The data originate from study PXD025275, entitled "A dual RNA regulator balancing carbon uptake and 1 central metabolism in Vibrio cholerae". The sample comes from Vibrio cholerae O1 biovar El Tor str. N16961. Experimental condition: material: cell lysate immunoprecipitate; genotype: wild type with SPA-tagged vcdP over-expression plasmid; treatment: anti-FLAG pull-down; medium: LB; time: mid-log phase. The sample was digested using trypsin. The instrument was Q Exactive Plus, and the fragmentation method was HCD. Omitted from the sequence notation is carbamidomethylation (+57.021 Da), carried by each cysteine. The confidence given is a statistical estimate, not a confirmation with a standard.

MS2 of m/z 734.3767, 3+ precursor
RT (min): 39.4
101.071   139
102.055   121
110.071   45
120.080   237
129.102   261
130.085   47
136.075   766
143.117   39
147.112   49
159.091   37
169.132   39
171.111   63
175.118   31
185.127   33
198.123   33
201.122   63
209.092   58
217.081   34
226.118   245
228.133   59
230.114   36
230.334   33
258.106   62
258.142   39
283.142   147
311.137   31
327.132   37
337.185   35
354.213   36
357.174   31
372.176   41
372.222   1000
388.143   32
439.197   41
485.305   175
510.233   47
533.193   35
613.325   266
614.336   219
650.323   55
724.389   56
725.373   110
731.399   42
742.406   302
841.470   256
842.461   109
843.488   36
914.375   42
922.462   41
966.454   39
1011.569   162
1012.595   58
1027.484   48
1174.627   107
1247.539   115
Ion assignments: 147.112 is y1 +K; 372.222 is y3 +PQ; 485.305 is y4 +I; 614.336 is y5 +E; 742.406 is y6 +Q; 841.470 is y7 +V; 1011.569 is y9 +GL; 1174.627 is y10 +Y; 311.137 is b2 +FY; 439.197 is b3 +Q; 510.233 is b4 +A; 914.375 is b8; 1027.484 is b9 +L; 1247.539 is b11 +YG; 129.102 is y1-H2O; 130.085 is y1-NH3; 258.142 is y2-NH3; 354.213 is y3-H2O; 724.389 is y6-H2O; 725.373 is y6-NH3; 283.142 is a2; 143.117 is GL-CO internal; 171.111 is GL internal; 198.123 is PQ-CO internal; 217.081 is SE internal; 226.118 is PQ internal; 228.133 is VQ internal; 230.114 is QE-CO internal; 258.106 is QE internal; 357.174 is VQE internal; 101.071 is imm(Q); 102.055 is imm(E); 120.080 is imm(F); 136.075 is imm(Y)
Top candidate: FYQASTSELYGLVQEIPQK
ID confidence: 99%
Modifications: none
Theoretical neutral mass: 2200.1052 Da
Precursor error: +1.4 ppm
Explained intensity: 82%
Source protein: GDP-mannose 4,6-dehydratase (gmd, Q06952)
Species: Vibrio cholerae
Measured neutral mass: 2200.108 Da
Order taken from the database: F1-Y2, S5-E8, P17-Q18